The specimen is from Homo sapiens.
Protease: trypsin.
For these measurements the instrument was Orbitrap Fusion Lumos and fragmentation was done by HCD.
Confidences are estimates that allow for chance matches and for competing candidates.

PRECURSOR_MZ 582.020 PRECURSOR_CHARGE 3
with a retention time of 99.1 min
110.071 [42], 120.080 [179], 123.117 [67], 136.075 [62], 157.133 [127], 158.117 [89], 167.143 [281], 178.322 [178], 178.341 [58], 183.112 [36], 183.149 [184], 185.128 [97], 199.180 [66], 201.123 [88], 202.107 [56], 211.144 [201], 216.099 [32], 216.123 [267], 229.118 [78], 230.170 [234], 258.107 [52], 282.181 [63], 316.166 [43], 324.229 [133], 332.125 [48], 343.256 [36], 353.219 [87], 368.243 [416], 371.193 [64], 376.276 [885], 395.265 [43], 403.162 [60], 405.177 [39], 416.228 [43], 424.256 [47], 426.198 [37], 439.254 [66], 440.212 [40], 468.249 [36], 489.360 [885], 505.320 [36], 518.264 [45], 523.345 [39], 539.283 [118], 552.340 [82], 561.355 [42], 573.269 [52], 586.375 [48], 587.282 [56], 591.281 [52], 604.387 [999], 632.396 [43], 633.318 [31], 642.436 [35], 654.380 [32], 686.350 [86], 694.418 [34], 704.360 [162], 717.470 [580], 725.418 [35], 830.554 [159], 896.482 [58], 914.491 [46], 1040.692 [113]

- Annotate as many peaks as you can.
  376.276 [y(1)], 489.360 [y(2)], 604.387 [y(3)], 717.470 [y(4)], 830.554 [y(5)], 1040.692 [y(7)], 185.128 [b(2)], 371.193 [b(4)], 518.264 [b(5)], 704.360 [b(7)], 914.491 [b(9)], 586.375 [y(3)-H2O], 587.282 [b(6)-H2O], 686.350 [b(7)-H2O], 896.482 [b(9)-H2O], 157.133 [a(2)], 183.149 [internal-PL-CO], 201.123 [internal-ID-CO], 211.144 [internal-PL], 229.118 [internal-ID], 258.107 [internal-AAD], 324.229 [internal-PLI], 405.177 [internal-AADF], 552.340 [internal-PLIID], 120.080 [imm. F], 230.170 [intact tag]

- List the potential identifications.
  LAADFSVPLIIDIK(+229.16), probability 99%

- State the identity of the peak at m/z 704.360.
  Assignment for m/z 704.360: b(7), i.e. the first 7 residues (LAADFSV), charge 1+.

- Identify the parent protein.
  Multifunctional protein CAD (CAD, P27708), residues 1418 to 1431.

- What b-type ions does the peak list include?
  b2, b4, b5, b7 and b9.